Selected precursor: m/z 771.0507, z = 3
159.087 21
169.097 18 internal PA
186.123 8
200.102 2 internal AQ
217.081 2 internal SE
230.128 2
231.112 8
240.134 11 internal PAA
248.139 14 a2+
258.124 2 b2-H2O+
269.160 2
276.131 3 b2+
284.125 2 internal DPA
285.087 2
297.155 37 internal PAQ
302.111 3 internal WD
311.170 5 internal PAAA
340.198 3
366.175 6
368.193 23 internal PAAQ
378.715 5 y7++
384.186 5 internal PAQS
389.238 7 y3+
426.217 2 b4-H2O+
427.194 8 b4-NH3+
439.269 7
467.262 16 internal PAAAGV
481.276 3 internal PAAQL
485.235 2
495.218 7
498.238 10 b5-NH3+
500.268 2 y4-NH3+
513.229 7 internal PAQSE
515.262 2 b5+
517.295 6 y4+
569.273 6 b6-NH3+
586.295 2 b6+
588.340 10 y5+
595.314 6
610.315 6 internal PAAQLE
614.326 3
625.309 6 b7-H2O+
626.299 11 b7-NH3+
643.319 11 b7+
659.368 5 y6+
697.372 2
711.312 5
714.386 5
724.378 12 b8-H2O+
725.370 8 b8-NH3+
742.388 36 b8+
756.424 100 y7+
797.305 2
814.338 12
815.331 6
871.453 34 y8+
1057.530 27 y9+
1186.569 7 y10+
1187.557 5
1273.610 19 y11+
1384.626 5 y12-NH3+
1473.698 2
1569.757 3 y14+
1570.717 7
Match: QFPAAAGVPAQSEWDPAAQLEK
ID confidence: 99%
Next best: -
Modified residues: none
Monoisotopic mass: 2310.1281 Da
Mass error: +1.0 ppm
Explained intensity: 80%
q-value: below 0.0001
Taxon: Sordaria macrospora
Neutral mass: 2310.130 Da

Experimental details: Sampled organism(s): Sordaria macrospora. The digesting enzyme was trypsin.